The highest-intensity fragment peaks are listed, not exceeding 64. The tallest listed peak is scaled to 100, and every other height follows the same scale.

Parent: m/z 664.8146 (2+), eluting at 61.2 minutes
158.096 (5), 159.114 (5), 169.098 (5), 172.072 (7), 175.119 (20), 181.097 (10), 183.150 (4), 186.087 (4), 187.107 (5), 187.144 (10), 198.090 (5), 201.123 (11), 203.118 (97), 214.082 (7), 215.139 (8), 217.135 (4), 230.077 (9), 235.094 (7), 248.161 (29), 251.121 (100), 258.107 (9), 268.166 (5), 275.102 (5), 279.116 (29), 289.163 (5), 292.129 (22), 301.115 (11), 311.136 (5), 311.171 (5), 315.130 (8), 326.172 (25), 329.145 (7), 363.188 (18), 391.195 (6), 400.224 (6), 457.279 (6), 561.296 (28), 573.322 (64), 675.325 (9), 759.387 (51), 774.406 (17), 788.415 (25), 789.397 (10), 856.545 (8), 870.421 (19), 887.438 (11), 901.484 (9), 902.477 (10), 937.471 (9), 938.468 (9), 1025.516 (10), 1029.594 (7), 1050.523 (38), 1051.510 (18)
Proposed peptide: FMYQGEPIDTK, confident
Mods: none; Molecular formula: C60H89N13O19S; Precursor mass error: +2.1 ppm; Cleavages seen: 6 of 10; Protein match: Uncharacterized protein (THAPSDRAFT_10661, B8CE63); Residues: 481-491; Measured neutral mass: 1327.615 Da; Order taken from the database: F1-M2, G5-E6, P7-I8, T10-K11
Fragment annotation:
186.09 QG internal
248.16 y2
251.12 a2
279.12 b2
292.13 YQ internal
315.13 QGE internal
326.17 PID internal
363.19 y3
573.32 y5
759.39 y7
870.42 y8-NH3
887.44 y8
1050.52 y9

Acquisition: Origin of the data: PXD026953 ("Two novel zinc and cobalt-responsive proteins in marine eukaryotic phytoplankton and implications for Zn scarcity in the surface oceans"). The sample: organism: Thalassiosira pseudonana; strain: CCMP1335; material: whole cells; treatment: cobalt added (no zinc); time: log phase; medium: EDTA-buffered trace metal seawater medium. Protein digestion was performed with trypsin. Instrument of acquisition: Q Exactive.